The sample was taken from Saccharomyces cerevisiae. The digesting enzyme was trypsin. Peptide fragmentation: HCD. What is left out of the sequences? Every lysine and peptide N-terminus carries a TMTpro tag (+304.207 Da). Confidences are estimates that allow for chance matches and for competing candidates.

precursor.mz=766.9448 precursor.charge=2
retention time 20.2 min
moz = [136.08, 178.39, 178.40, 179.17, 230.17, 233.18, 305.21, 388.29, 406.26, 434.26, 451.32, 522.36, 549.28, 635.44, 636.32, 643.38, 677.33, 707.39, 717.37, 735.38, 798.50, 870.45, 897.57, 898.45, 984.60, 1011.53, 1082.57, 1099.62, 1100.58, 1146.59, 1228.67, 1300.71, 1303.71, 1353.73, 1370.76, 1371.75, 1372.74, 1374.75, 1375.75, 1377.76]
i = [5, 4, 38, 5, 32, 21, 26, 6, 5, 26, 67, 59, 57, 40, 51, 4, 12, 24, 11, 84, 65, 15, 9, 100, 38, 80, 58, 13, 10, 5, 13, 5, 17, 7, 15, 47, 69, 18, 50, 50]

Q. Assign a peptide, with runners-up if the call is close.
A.
- EDSVYLAK, 99%

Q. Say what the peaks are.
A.
898.45,b5
735.38,b4
1011.53,b6
451.32,y1
798.50,y4
522.36,y2
1082.57,b7
549.28,b2
636.32,b3
635.44,y3
984.60,y6
305.21,intact tag
434.26,b1
707.39,a4
870.45,a5
1099.62,y7
717.37,b4-H2O
897.57,y5
406.26,a1
136.08,Imm-Y

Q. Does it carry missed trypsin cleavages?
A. None were missed.

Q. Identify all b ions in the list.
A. b1, b2, b3, b4, b5, b6 and b7.

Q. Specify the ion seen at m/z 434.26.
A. You are looking at b1 at m/z 434.26, which corresponds to the first residue (E), charge 1+.